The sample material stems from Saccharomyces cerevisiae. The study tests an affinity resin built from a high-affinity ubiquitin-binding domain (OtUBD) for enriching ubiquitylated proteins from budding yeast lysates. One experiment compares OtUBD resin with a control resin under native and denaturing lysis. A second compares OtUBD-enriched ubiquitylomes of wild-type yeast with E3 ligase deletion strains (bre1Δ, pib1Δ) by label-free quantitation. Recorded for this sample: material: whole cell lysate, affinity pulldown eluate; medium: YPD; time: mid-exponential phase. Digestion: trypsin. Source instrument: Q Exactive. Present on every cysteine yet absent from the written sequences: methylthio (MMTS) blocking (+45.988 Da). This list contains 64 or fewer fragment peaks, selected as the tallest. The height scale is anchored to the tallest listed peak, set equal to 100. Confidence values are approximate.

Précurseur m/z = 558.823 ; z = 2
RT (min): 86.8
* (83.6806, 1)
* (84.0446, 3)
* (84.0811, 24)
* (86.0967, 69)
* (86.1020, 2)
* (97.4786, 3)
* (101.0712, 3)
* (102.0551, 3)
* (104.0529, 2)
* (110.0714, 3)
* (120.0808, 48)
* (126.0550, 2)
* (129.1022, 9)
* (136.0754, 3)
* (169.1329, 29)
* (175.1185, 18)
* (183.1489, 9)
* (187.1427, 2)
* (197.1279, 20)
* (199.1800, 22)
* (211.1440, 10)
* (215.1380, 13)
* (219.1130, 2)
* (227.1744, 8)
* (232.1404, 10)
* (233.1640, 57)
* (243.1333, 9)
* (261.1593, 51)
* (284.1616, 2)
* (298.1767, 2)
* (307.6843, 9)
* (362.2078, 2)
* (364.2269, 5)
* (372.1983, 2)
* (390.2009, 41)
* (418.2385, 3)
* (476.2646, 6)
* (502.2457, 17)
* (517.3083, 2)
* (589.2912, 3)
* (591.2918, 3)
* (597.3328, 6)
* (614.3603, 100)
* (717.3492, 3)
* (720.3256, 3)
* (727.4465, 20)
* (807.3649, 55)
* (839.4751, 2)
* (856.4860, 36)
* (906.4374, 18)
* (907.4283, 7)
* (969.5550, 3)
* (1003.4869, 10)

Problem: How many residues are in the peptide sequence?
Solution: The peptide has 9 residues.

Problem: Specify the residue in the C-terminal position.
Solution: Arginine (R)

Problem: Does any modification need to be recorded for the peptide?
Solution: None to report.

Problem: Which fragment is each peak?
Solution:
175.1185	y1
418.2385	y3
517.3083	y4
614.3603	y5
307.6843	y5^2
727.4465	y6
364.2269	y6^2
856.4860	y7
261.1593	b2
390.2009	b3
597.3328	y5-NH3
233.1640	a2
362.2078	a3
169.1329	internal PV-CO
183.1489	internal IP-CO
197.1279	internal PV
211.1440	internal IP
215.1380	internal LE-CO
243.1333	internal LE
84.0446	imm E-H2O
84.0811	imm K-NH3
86.0967	imm L/I
102.0551	imm E
120.0808	imm F

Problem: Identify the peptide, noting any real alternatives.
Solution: {"FLEIPVKDR": "99%"}

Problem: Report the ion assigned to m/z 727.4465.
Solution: m/z 727.4465 is identified as y6, representing the last 6 residues (IPVKDR), charge 1+.

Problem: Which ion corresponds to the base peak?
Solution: m/z 614.3603 = y5; the last 5 residues (PVKDR), charge 1+.